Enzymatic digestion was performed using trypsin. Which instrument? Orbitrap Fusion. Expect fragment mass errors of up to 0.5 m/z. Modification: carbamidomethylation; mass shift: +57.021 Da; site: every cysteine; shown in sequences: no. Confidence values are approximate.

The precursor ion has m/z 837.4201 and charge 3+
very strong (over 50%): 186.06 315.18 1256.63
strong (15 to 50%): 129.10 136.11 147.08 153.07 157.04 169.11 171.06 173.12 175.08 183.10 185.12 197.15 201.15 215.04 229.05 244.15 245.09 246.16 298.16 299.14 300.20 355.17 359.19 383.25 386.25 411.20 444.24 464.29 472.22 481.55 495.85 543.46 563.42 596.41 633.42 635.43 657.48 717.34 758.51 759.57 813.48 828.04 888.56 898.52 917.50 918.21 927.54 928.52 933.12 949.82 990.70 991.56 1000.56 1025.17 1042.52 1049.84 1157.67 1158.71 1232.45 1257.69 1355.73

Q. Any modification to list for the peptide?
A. Yes. To be listed: oxidation on M8.

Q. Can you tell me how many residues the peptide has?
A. Peptide length = 24 residues.

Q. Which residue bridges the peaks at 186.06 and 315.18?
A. The residue matching the gap of 129.12 is glutamate (E), residue mass 129.04.

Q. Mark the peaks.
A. y1+ +R 175.08; y2+ +A 246.16; y3++ +F 197.15; y4+ +A 464.29; y5+ +V 563.42; y7+ +HL 813.48; y9+ +GG 927.54; y10+ +D 1042.52; y11+ +D 1157.67; y12+ +V 1256.63; y13+ +V 1355.73; y18++ 949.82; y18+++ 633.42; b2+ +AN 186.06; b3+ +E 315.18; b18++ 918.21; b2-NH3+ 169.11; b3-NH3+ 298.16; b4-NH3+ 411.20; y9+ 13C 928.52; y11+ 13C 1158.71; y12+ 13C 1257.69

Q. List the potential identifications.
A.
#1 ANEIGQPM(+15.99)NIAVVDDGGHLVAFAR (prob. 0.99)

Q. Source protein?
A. Protein glcG (MSMEI_1507, I7F8U3), residues 20 to 43.

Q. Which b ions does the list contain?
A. b2, b3 and b18.

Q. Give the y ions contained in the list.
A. y1, y2, y3, y4, y5, y7, y9, y10, y11, y12, y13 and y18.